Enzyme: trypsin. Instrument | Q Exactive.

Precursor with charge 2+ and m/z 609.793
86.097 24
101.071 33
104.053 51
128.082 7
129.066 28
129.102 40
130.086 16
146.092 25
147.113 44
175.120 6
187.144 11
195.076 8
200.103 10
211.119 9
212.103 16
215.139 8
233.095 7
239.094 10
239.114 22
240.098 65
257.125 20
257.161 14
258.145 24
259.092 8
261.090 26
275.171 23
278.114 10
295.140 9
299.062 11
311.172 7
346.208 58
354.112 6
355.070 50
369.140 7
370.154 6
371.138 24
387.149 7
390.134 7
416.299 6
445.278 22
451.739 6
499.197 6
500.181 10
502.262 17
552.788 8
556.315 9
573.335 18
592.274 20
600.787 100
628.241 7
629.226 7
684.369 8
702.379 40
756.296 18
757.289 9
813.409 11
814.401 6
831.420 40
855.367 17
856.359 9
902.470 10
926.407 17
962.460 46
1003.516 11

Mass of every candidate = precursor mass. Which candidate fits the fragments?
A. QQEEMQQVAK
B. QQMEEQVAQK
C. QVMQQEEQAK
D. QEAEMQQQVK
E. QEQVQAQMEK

B (QQMEEQVAQK). Count the b and y ions that match: 5 for A, 9 for B, 2 for C, 1 for D and 1 for E.

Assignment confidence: secure, 99%
Peak annotations: 147.113 y1 | 275.171 y2 | 346.208 y3 | 445.278 y4 | 573.335 y5 | 702.379 y6 | 831.420 y7 | 962.460 y8 | 257.125 b2 | 129.102 y1-H2O | 130.086 y1-NH3 | 257.161 y2-H2O | 258.145 y2-NH3 | 684.369 y6-H2O | 813.409 y7-H2O | 814.401 y7-NH3 | 239.114 b2-H2O | 240.098 b2-NH3 | 370.154 b3-H2O | 371.138 b3-NH3 | 499.197 b4-H2O | 500.181 b4-NH3 | 628.241 b5-H2O | 629.226 b5-NH3 | 756.296 b6-H2O | 855.367 b7-H2O | 926.407 b8-H2O | 101.071 a1 | 600.787 precursor-H2O²⁺ | 200.103 int(AQ) | 233.095 int(ME-CO) | 259.092 int(EE) | 261.090 int(ME) | 369.140 int(EEQ-H2O) | 387.149 int(EEQ) | 390.134 int(MEE) | 104.053 imm M